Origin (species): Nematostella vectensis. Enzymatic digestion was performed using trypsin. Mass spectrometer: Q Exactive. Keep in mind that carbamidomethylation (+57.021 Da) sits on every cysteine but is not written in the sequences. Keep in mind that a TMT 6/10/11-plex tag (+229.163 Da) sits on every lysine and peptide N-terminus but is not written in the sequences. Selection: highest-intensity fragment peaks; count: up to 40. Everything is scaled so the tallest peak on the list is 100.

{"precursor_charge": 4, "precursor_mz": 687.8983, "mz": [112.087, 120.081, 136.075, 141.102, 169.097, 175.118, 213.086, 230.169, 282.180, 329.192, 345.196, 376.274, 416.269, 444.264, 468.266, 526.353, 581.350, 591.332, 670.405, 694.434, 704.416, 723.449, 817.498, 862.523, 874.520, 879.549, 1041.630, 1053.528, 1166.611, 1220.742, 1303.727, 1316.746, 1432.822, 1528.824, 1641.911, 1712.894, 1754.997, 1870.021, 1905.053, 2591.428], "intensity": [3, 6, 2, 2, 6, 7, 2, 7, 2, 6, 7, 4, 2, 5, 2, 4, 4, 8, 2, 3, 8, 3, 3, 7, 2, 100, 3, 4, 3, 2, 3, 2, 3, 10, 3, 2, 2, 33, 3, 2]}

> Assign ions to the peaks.
112.087 = immonium R-NH3, 120.081 = immonium F, 141.102 = int(PA-CO), 169.097 = int(PA), 175.118 = y1, 213.086 = int(PD), 230.169 = intact tag, 282.180 = int(PAI), 329.192 = y3, 345.196 = b1, 416.269 = a2, 444.264 = b2, 468.266 = y4-NH3, 581.350 = y5-NH3, 591.332 = b3, 694.434 = y6-NH3, 704.416 = b4, 817.498 = b5, 862.523 = y8-NH3, 874.520 = b6, 879.549 = y8, 1220.742 = y11, 1316.746 = b10, 1432.822 = y13, 1528.824 = b12, 1641.911 = b13, 1754.997 = b14, 1870.021 = b15

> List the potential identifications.
N[+0.9840]VFIIGATNRPDIIDPAILRPGR - 99%